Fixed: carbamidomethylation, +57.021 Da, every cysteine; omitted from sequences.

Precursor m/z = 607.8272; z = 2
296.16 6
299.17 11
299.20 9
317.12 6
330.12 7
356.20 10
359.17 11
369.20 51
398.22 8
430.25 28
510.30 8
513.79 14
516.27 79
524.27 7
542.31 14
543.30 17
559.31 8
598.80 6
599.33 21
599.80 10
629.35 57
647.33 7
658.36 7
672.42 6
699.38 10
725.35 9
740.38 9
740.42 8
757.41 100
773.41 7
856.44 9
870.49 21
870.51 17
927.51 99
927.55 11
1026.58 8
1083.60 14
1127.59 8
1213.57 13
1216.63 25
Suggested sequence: MGVGLQLFHGR, 0.99
Modifications: none
Calculated mass: 1213.6390 Da
Error: +0.7 ppm
Cleavages seen: 8 of 10
From protein: Phosphoenolpyruvate carboxylase (ppc, Q9A871)
Protein positions: 603-613
Organism: Caulobacter vibrioides
Peak annotations: int. GLQ 299.17, y3 369.20, int. LFH 398.22, y9^2 513.79, y4 516.27, y10^2 542.31, y5 629.35, b7 699.38, y6-17 740.38, y6 757.41, y7 870.49, y8 927.51, y9 1026.58, y10 1083.60

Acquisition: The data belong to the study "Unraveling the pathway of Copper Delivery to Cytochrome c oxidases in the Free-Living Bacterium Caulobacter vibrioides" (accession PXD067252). Source species: Caulobacter vibrioides NA1000. Sample conditions: strain: NA1000; material: whole cells. The sample was digested using trypsin. The experiment used timsTOF Pro as its mass spectrometer.